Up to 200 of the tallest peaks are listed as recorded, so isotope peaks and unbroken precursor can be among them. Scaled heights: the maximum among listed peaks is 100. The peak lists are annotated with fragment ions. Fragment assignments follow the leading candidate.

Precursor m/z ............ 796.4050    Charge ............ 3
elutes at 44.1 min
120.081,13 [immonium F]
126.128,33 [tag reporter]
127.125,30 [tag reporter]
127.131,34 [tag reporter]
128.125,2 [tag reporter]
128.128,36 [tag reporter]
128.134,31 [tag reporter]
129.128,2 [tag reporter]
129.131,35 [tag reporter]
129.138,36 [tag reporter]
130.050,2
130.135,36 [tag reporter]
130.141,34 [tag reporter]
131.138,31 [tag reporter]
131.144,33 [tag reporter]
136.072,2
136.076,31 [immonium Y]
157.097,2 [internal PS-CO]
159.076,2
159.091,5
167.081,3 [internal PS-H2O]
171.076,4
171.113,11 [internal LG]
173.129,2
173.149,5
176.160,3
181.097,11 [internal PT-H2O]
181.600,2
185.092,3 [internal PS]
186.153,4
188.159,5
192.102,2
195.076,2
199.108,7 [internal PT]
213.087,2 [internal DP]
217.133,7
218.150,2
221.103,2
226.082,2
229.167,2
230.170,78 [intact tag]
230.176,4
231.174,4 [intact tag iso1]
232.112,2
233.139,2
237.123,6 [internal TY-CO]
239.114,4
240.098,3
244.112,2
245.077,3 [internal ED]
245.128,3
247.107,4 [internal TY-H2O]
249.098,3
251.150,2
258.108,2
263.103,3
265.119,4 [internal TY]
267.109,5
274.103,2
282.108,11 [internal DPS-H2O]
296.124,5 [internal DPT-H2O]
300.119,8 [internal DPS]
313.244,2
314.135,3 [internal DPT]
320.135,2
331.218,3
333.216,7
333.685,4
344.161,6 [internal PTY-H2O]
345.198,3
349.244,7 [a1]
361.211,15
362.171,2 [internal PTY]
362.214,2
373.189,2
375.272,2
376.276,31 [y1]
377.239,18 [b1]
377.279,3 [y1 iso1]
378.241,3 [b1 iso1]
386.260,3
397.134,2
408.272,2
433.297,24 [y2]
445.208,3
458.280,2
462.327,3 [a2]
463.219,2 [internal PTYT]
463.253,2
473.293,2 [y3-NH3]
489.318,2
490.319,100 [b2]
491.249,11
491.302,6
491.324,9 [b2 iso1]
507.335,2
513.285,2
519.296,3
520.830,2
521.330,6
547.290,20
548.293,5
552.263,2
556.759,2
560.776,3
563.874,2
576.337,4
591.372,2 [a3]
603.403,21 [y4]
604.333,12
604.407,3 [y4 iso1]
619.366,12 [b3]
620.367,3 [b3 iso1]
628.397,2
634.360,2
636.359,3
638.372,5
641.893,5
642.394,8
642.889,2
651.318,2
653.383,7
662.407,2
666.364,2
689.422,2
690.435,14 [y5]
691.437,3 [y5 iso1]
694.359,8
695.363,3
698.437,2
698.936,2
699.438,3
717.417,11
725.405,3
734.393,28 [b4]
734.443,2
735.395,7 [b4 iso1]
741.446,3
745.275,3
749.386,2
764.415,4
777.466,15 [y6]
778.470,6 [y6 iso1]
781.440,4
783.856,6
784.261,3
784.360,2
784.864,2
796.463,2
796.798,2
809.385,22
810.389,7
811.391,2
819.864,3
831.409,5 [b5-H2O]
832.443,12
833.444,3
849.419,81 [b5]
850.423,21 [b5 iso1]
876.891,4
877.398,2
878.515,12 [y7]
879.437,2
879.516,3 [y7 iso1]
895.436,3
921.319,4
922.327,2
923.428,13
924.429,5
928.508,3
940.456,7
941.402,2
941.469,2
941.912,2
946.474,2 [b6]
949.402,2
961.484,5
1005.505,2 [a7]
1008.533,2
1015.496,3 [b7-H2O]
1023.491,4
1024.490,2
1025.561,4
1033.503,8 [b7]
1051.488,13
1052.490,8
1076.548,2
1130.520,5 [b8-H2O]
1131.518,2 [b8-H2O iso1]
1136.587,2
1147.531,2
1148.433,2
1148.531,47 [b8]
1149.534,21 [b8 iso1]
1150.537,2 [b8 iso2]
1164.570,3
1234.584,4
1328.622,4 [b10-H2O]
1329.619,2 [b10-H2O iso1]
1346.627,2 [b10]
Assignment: [+229.1629]-FLEDDPSDPTYTSSLGGK[+229.1629]
Estimated probability: 0.99
Modifications: a TMT 6/10/11-plex tag on the N-terminus and a TMT 6/10/11-plex tag on K18
Theoretical neutral mass: 2386.1946 Da
Precursor error: -0.6 ppm
Backbone bonds with an ion: 15 of 17
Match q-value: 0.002
Taxon: Rattus norvegicus
Residues the ladder does not order: P9-T10, L15-G16

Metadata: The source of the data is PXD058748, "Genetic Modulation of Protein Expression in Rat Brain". The biological material was derived from Rattus norvegicus. Experimental condition: material: whole brain. The protease used was trypsin. For these measurements the instrument was Orbitrap Fusion and fragmentation was done by HCD.